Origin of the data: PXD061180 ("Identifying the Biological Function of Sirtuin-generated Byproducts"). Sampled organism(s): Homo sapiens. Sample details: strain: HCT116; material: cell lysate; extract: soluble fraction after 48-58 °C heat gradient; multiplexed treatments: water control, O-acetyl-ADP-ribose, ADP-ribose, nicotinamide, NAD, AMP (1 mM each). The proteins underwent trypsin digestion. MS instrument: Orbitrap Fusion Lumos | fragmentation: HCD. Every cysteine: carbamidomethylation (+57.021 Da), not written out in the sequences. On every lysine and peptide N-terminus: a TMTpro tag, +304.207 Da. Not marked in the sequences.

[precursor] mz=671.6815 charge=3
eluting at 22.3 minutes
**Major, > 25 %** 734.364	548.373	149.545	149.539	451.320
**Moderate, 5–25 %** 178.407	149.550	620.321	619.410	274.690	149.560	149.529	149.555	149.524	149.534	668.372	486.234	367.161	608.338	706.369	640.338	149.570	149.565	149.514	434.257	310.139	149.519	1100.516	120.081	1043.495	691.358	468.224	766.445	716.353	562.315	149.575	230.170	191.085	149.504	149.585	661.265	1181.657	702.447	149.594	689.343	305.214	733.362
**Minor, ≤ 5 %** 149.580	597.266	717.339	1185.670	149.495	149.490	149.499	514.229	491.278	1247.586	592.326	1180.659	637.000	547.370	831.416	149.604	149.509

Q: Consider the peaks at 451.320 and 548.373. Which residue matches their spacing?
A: Observed difference: 97.053. Matching residue: proline (P). Residue mass: 97.053.

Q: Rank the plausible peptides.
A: {"EGENPPDGFM[Oxidation]APK": "firm"}

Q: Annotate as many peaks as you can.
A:
120.081	imm(F)
274.690	y(2)++
305.214	tag ion
310.139	int. PPD
367.161	int. PPDG
434.257	b(1)
451.320	y(1)
491.278	b(2)
514.229	int. PPDGF
548.373	y(2)
592.326	a(3)
608.338	y(9)-CH4SO++
619.410	y(3)
620.321	b(3)
640.338	y(9)++
661.265	int. PPDGFM[Oxidation]
702.447	y(4)-CH4SO
706.369	a(4)
716.353	b(4)-H2O
717.339	b(4)-NH3
734.364	b(4)
766.445	y(4)
831.416	b(5)
1043.495	b(7)
1100.516	b(8)
1247.586	b(9)